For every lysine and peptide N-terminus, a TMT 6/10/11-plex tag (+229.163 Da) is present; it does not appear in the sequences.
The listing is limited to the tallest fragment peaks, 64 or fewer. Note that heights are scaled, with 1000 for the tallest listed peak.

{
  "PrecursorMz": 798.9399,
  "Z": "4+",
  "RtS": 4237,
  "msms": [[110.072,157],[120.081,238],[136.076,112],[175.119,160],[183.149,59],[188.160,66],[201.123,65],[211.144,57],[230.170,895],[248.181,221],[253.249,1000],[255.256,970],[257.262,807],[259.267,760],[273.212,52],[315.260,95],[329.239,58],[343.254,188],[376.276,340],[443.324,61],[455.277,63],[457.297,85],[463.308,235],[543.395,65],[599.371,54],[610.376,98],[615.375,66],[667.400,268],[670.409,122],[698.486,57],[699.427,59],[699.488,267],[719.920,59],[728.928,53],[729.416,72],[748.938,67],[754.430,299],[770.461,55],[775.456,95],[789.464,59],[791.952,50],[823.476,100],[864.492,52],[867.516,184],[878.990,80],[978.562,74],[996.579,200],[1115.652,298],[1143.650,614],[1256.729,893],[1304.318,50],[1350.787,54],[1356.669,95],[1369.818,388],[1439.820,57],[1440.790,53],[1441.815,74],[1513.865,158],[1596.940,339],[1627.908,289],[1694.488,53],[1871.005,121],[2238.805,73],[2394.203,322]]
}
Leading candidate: RPGQIQSFLLSGNQNQQSILSGFSK (toss-up); alternatively RPGQLQSFLLSGNQNQQSILSGFSK (toss-up)
Mass alone cannot separate the I and L versions.
Precursor neutral mass: 3191.730 Da
Interpreted peaks (top candidate): 376.276 is y1; 463.308 is y2; 610.376 is y3; 667.400 is y4; 754.430 is y5; 867.516 is y6; 455.277 is b6(2+); 996.579 is b7; 1143.650 is b8; 1256.729 is b9; 1369.818 is b10; 728.928 is b11(2+); 1513.865 is b12; 1627.908 is b13; 978.562 is b7-18; 1439.820 is b11-17; 719.920 is b11-18(2+); 1115.652 is a8; 120.081 is Imm-F; 230.170 is whole tag

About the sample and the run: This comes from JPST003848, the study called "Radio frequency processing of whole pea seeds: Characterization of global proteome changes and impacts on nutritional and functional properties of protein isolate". The specimen is from Lathyrus oleraceus subsp. oleraceus. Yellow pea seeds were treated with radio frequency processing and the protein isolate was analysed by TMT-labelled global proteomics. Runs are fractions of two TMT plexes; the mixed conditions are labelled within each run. Conditions of this sample: material: seed protein isolate. For digestion, trypsin was used. Measurements were performed with Q Exactive as the instrument.